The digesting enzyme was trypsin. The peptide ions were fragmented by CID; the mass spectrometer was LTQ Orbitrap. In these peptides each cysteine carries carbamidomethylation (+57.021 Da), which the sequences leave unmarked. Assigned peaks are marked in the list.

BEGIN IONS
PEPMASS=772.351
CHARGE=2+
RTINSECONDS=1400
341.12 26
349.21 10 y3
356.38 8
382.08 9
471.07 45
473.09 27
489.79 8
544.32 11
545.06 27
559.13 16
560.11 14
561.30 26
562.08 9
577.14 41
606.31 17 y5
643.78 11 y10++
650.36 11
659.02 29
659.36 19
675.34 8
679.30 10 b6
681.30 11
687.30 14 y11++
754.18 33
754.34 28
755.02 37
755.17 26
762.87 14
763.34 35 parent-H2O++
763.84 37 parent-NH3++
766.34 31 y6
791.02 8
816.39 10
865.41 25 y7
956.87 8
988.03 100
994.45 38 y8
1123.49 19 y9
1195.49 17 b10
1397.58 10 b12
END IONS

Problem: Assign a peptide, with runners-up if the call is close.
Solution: GLSYEEVCEQTTK
Estimated probability: 0.99